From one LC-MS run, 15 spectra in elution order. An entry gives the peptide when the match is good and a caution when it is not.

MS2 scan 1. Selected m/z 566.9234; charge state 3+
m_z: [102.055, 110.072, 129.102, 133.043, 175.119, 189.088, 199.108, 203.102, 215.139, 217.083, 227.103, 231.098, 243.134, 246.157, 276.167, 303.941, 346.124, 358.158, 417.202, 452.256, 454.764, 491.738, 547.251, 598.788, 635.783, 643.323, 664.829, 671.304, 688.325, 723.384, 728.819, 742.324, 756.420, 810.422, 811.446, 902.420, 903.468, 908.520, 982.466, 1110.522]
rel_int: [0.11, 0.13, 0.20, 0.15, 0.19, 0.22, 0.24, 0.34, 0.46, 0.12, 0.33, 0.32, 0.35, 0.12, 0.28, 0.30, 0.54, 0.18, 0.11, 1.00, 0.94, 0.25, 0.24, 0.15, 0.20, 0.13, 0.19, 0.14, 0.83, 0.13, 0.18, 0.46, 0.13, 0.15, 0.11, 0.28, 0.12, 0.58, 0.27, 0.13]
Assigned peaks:
175.119,y1 +R
276.167,y2 +T
723.384,y7
810.422,y8 +S
982.466,y10 +GD
491.738,y10++
1110.522,y11 +Q
635.783,y12++ +C(cam)
671.304,y13++ +A
728.819,y14++ +D
243.134,b2 +LE
358.158,b3 +D
547.251,y11-NH3++
215.139,a2
102.055,Imm-E
110.072,Imm-H
133.043,Imm-C(cam)
Possible identities:
1. LEDAC(cam)QGDSGGPHVTR [0.99]
Modifications: carbamidomethylation on C5 | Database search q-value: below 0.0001 | Measured neutral mass: 1697.748 Da | Residues whose order the peaks leave open: L1-E2, G7-D8, G10-V14

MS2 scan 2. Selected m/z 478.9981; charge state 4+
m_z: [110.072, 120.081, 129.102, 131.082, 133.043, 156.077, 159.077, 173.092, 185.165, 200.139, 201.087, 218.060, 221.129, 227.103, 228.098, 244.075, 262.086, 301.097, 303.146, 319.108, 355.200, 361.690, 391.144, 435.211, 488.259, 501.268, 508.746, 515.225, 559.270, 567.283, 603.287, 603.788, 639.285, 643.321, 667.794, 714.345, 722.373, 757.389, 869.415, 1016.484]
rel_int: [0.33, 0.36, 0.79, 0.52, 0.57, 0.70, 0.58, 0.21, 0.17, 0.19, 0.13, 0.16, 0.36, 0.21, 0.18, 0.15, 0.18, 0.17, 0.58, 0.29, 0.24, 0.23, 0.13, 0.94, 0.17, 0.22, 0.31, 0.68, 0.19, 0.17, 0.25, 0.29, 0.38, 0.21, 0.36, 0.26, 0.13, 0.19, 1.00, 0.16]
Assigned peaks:
129.102,y1-H2O
120.081,Imm-F
133.043,Imm-C(cam)
Possible identities:
1. LKSGETTTAEEIKAFC(cam)K [0.60]
Measured neutral mass: 1911.963 Da
Probable second peptide in the scan: TGC(cam)TFPEKPDFH, charge 3, m/z 479.22; its peaks: y1 156.077, b2 159.077, y2 303.146, b3 319.108, y4 515.225, y5 643.321, y7 869.415, y8 1016.484

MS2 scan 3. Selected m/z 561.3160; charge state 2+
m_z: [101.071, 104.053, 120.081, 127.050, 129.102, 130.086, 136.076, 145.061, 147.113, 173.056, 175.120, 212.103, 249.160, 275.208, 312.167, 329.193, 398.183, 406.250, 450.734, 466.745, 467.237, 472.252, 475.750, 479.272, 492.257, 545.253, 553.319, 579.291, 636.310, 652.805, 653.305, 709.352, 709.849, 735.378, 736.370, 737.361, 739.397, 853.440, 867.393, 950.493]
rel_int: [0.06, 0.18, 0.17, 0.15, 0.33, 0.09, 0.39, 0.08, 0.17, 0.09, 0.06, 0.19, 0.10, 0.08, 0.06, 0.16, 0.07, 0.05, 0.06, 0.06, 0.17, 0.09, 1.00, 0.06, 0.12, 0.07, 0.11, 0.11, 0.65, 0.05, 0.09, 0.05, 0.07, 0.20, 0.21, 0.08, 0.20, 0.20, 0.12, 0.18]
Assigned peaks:
147.113,y1 +K
129.102,y1-H2O
130.086,y1-NH3
249.160,a2
101.071,Imm-Q
136.076,Imm-Y
Possible identities:
1. YLQQELTVK [0.60]
2. IPKFGMPGFK [0.05]
Measured neutral mass: 1120.617 Da
Probable second peptide in the scan: GDPNWFMKK, charge 2, m/z 561.77; its peaks: b2 173.056, y2 275.208, y3 406.250, y4 553.319, y5 739.397, y6 853.440, y7 950.493

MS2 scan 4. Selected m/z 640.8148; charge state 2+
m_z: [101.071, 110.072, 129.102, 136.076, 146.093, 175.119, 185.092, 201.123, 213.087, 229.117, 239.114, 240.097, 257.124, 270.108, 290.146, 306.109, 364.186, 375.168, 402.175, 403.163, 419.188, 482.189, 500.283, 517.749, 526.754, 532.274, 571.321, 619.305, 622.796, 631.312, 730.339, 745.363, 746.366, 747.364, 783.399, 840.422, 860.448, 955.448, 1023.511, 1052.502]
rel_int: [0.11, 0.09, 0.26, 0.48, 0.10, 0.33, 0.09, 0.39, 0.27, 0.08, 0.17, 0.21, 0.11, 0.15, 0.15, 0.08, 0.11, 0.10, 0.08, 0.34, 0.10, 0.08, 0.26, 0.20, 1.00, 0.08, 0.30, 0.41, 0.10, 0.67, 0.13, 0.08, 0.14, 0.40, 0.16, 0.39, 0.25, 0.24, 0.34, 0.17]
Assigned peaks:
175.119,y1 +R
290.146,y2 +D
500.283,y4 +PI
571.321,y5 +A
783.399,y7 +PD
840.422,y8 +G
955.448,y9 +D
1052.502,y10 +P
526.754,y10++
229.117,b2 +DL
517.749,y10-H2O++
201.123,a2
185.092,internal PD-CO
213.087,internal PD
270.108,internal PDG
482.189,internal PDGPD
Possible identities:
1. DLPDGPDAPIDR [0.90]
Modifications: none | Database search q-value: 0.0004 | Measured neutral mass: 1279.615 Da | Residues whose order the peaks leave open: D1-L2, P6-D7, P9-I10
Probable second peptide in the scan: QQYLQSIEDR, charge 2, m/z 640.32; its peaks: b2 257.124, y3 419.188, y4 532.274, y5 619.305, y6 747.364, y7 860.448, y8 1023.511

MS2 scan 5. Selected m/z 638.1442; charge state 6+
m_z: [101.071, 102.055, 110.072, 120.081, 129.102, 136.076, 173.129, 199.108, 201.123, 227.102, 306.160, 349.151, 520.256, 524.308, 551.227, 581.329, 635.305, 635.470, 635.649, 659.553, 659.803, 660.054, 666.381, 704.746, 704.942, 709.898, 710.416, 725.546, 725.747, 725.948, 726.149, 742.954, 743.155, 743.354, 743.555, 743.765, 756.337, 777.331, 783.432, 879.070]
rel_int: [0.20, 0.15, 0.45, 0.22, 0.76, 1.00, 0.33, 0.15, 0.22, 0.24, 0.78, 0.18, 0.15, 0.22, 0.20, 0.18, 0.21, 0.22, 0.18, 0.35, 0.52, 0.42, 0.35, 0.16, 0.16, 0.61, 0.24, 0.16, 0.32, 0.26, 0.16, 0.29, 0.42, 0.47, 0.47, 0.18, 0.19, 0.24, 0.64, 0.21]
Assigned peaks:
306.160,y2 +MR
520.256,y4 +VD
879.070,y23+++
201.123,b2 +LS
173.129,a2
635.305,precursor-NH3^6
101.071,Imm-Q
102.055,Imm-E
110.072,Imm-H
120.081,Imm-F
136.076,Imm-Y
635.470,precursor-NH3^6 isotope
Possible identities:
1. LSKDELVKFEPGQSHAGVVQYSHNQMQEHVDMR [0.60]
Measured neutral mass: 3822.822 Da

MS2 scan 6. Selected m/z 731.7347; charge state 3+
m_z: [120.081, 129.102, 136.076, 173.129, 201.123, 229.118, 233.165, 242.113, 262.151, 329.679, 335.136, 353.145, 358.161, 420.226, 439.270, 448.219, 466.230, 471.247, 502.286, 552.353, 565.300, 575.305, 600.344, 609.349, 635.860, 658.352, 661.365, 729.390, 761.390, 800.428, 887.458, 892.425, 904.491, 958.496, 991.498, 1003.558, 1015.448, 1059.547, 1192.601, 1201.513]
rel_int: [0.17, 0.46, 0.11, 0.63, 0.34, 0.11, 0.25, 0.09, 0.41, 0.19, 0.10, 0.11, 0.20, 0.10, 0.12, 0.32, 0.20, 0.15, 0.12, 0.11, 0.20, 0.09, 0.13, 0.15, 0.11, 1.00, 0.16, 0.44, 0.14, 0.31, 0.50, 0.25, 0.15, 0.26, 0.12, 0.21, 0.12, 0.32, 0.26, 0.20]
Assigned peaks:
262.151,y2 +SR
448.219,y4 +AD
658.352,y6 +PL
329.679,y6++
729.390,y7 +A
800.428,y8 +A
887.458,y9 +S
958.496,y10 +A
1059.547,y11 +T
353.145,b4-H2O
466.230,b5-H2O
565.300,b6-H2O
904.491,b9-H2O
1003.558,b10-H2O
502.286,b10-H2O++
609.349,b12-H2O++
173.129,internal SI-CO
201.123,internal SI
242.113,internal PGS
439.270,internal VKPN
Possible identities:
1. EPGSIVKPNVLTASAAPLADSR [0.90]
Modifications: none | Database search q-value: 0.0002 | Measured neutral mass: 2192.182 Da | Residues whose order the peaks leave open: E1-L11, P17-L18, A19-D20, S21-R22
Probable second peptide in the scan: DIELVMSQANVSR, charge 2, m/z 731.37; its peaks: b2 229.118, b3 358.161, b4 471.247, y7 761.390, y9 991.498

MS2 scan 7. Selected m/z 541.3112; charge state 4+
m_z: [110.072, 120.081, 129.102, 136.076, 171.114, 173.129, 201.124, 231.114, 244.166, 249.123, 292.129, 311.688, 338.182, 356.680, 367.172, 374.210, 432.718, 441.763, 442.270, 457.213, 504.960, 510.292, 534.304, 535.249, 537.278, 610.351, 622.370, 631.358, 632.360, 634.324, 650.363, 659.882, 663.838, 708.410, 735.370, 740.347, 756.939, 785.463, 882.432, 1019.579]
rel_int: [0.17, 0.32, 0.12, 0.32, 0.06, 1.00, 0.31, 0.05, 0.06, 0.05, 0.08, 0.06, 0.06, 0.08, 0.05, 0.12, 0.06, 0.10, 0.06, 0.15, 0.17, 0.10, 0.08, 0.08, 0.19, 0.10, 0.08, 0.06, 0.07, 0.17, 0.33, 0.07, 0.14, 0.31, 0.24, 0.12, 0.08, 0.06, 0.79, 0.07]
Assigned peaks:
785.463,y7
441.763,y8++ +P
1019.579,y9 +H
510.292,y9++
610.351,y11++ +TV
659.882,y12++ +V
708.410,y13++ +P
756.939,y14++ +P
504.960,y14+++
367.172,b4
537.278,b6 +IG
650.363,b7 +L
374.210,b8++ +P
622.370,a7
338.182,internal TVH
534.304,internal PVTVH
631.358,internal PPVTVH
110.072,Imm-H
Possible identities:
1. SAAHIGLPPVTVHPGQALQLR [0.90]
Modifications: none | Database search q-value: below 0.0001 | Measured neutral mass: 2161.216 Da | Residues whose order the peaks leave open: S1-H4, I5-G6, T11-V12, G15-R21

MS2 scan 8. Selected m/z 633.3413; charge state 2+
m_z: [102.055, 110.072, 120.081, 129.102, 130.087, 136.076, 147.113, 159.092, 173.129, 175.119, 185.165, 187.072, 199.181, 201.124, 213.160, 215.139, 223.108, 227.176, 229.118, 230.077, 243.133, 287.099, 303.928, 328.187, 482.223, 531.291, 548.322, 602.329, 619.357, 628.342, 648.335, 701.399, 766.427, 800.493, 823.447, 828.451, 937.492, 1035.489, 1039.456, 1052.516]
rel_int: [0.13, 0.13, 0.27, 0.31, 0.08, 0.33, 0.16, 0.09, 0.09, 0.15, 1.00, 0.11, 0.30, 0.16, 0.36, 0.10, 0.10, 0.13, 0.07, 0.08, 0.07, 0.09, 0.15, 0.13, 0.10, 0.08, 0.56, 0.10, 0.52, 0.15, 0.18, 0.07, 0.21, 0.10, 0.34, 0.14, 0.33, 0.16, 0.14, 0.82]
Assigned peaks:
175.119,y1 +R
548.322,y4 +PYL
619.357,y5 +A
766.427,y6 +F
823.447,y7 +G
937.492,y8 +N
1052.516,y9 +D
213.160,b2 +VL
328.187,b3 +D
531.291,y4-NH3
602.329,y5-NH3
1035.489,y9-NH3
482.223,b5-NH3
185.165,a2
201.124,internal LD-CO
229.118,internal LD
230.077,internal DN
287.099,internal DNG
120.081,Imm-F
136.076,Imm-Y
Possible identities:
1. VLDNGFAPYLR via the M+1 peak [0.90]
Modifications: none | Measured neutral mass: 1264.668 Da (M+1 peak) | Residues whose order the peaks leave open: V1-L2, P8-L10

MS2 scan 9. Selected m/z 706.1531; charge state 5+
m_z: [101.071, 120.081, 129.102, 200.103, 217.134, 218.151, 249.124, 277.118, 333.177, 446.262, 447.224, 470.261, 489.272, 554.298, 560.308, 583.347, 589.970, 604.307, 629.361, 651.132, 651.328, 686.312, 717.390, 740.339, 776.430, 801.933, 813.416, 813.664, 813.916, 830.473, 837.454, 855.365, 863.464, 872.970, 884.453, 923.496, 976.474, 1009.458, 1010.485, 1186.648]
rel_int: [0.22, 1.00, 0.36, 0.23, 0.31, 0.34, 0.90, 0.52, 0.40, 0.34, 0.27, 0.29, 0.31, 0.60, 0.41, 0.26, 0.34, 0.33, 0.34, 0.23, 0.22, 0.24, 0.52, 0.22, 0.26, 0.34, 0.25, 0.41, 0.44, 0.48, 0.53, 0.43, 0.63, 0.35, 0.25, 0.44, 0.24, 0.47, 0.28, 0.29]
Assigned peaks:
740.339,y7
855.365,y8 +D
976.474,y17++
277.118,b2 +FE
129.102,y1-H2O
249.124,a2
101.071,Imm-Q
120.081,Imm-F
Possible identities:
1. FEPFSNKGQTLVVQFTVKHEQNIDC(cam)GGGYVK [0.60]
Measured neutral mass: 3525.729 Da

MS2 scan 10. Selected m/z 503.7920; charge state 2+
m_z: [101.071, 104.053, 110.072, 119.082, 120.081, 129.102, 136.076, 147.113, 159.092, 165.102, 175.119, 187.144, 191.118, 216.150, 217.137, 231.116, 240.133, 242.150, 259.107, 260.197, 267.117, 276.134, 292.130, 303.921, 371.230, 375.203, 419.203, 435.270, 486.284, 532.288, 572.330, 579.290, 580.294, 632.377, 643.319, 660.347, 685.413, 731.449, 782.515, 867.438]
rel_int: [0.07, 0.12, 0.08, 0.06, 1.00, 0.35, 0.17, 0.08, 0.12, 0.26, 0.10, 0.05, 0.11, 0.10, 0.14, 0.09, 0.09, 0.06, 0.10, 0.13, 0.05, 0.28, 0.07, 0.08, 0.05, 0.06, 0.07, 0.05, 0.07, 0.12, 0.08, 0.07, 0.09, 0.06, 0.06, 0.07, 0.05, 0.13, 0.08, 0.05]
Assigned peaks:
260.197,y2 +KL
632.377,y5 +MIQ
731.449,y6 +V
276.134,b2 +FQ
375.203,b3 +V
371.230,y3-NH3
259.107,b2-NH3
101.071,Imm-Q
104.053,Imm-M
120.081,Imm-F
Possible identities:
1. FQVMIQKL [0.90]
Modifications: none | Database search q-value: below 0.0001 | Measured neutral mass: 1005.569 Da | Residues whose order the peaks leave open: F1-Q2, M4-Q6, K7-L8

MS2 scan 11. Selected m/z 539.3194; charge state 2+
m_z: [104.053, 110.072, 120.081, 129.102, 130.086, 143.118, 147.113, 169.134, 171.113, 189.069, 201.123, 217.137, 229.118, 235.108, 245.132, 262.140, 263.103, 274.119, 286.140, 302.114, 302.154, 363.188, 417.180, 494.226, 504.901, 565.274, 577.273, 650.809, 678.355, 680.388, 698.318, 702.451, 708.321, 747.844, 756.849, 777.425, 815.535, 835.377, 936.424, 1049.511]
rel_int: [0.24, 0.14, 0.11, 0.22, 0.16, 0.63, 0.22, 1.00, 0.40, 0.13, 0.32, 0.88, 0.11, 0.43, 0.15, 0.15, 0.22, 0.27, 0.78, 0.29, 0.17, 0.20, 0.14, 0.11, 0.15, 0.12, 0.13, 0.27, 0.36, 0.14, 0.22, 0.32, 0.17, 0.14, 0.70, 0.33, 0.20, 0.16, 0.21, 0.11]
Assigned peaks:
147.113,y1 +K
702.451,y6
815.535,y7 +I
263.103,b2 +DF
129.102,y1-H2O
130.086,y1-NH3
235.108,a2
120.081,Imm-F
Possible identities:
1. DFISNLLKK [0.98]
Modifications: none | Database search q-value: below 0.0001 | Measured neutral mass: 1076.624 Da | Residues whose order the peaks leave open: D1-F2, S4-K8
Probable second peptide in the scan: IMGLDLPDGGHLTHGFMTDK, charge 4, m/z 539.51; its peaks: b2 245.132, y2 262.140, b3 302.154, y3 363.188, y4 494.226, y6 698.318, y7 835.377, y8 936.424, y9 1049.511

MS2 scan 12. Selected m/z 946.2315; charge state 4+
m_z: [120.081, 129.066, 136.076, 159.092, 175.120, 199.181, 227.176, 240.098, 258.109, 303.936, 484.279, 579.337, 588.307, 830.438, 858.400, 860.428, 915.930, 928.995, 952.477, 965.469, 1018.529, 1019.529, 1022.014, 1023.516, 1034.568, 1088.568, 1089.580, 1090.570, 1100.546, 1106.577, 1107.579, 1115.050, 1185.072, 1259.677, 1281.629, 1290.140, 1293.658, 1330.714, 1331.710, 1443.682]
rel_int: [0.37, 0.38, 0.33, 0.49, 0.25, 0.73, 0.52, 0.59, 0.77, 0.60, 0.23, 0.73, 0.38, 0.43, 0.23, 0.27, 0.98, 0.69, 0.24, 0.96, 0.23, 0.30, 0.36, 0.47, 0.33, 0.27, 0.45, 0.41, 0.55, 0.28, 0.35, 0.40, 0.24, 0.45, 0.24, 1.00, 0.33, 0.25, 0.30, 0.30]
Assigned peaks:
175.120,y1 +R
579.337,y5
952.477,y8 +MNQ
1023.516,y9 +A
1443.682,y12 +YQE
915.930,y17++
965.469,y18++ +V
1022.014,y19++ +I
1115.050,y20++ +W
227.176,b2 +LI
484.279,b4 +EQ
199.181,a2
136.076,Imm-Y
159.092,Imm-W
Possible identities:
1. LIEQPELASKVDMVWIVGGSSVYQEAMNQPGHLR [0.90]
Modifications: none | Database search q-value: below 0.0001 | Measured neutral mass: 3780.897 Da | Residues whose order the peaks leave open: E3-Q4, P5-V14, G18-V22, Y23-E25, M27-Q29, P30-L33

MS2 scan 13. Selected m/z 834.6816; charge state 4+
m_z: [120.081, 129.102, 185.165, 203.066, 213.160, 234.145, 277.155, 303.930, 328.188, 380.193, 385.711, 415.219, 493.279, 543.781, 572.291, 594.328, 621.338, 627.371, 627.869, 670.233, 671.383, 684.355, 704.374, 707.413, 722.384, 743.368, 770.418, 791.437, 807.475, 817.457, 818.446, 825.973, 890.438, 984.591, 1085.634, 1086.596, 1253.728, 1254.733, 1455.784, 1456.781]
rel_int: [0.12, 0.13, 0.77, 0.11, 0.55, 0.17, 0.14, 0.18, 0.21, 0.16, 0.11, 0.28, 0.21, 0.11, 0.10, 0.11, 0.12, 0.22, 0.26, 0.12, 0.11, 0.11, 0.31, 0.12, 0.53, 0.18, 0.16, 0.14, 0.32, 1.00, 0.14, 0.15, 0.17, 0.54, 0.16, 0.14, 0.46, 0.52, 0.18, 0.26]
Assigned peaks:
743.368,y7
890.438,y8 +F
543.781,y10++ +PV
572.291,y11++ +G
203.066,b2 +SD
129.102,y1-H2O
120.081,Imm-F
Possible identities:
1. SDILHEAESEDLKVIIISAEGPVFSSGHDLK [0.60]
Measured neutral mass: 3334.697 Da
Probable second peptide in the scan: LVDSPATPIWQLISK, charge 2, m/z 834.47; its peaks: b2 213.160, y2 234.145, b3 328.188, b4 415.219, b7 684.355, y8 984.591, y9 1085.634, y11 1253.728, y13 1455.784

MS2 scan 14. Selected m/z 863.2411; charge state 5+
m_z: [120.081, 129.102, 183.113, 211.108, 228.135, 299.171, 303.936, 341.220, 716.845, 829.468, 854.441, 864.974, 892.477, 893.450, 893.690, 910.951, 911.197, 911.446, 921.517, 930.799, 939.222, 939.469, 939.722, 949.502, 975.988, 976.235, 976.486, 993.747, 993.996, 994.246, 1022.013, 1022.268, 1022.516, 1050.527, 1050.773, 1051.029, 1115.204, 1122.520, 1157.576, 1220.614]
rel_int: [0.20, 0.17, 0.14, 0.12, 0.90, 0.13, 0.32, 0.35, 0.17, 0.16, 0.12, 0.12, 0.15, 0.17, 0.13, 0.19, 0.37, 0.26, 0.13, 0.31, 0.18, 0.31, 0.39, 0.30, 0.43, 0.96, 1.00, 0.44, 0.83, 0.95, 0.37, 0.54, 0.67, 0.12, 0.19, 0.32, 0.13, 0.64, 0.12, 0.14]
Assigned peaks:
716.845,y12++
1122.520,y19++
930.799,y24+++
228.135,b2 +LN
341.220,b3 +L
211.108,b2-NH3
120.081,Imm-F
Possible identities:
1. LNLAFIANLFNKYPALHKPENQDIDWGALEGETREER [0.60]
Measured neutral mass: 4311.169 Da

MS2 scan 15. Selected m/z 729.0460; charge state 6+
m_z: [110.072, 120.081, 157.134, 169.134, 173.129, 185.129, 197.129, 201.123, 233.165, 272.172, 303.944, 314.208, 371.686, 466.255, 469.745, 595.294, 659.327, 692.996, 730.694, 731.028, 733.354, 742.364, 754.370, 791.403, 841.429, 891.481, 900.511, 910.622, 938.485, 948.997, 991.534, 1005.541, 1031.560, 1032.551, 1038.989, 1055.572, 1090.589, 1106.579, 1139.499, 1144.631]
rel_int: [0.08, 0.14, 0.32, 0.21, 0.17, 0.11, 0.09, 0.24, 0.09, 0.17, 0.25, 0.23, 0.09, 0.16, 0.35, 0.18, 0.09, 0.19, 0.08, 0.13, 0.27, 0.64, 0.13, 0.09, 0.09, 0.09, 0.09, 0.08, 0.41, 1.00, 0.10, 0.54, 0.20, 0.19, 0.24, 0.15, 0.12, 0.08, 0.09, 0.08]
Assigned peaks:
272.172,y2 +PR
466.255,y4 +GH
595.294,y5 +E
742.364,y6 +F
371.686,y6++
841.429,y7 +V
938.485,y8 +P
469.745,y8++
733.354,y14++
1038.989,y19++
692.996,y19+++
730.694,y20+++ +I
754.370,y21+++ +A
1106.579,b9
891.481,b16++
948.997,b17++ +D
1005.541,b18++ +L
1090.589,b20++ +VA
233.165,a2
157.134,internal LA-CO
169.134,internal PV-CO
173.129,internal IS-CO
185.129,internal LA
197.129,internal PV
201.123,internal IS
314.208,internal ISL
110.072,Imm-H
120.081,Imm-F
731.028,y20+++ isotope
Possible identities:
1. FLQDKDFLVGPHISLADLVAITELMHPVGGGC(cam)PVFEGHPR [0.90]
Modifications: carbamidomethylation on C32 | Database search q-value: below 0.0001 | Measured neutral mass: 4368.232 Da | Residues whose order the peaks leave open: F1-V9, G10-A16, T22-H26, P27-C32, G37-H38, P39-R40

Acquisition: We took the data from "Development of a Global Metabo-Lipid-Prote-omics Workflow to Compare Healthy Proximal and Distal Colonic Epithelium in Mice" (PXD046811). Biological source: Mus musculus. Recorded for this sample: genotype: wild type; health: healthy. The digest was prepared with trypsin. The measurements used Q Exactive HF-X as the mass spectrometer and HCD for fragmentation.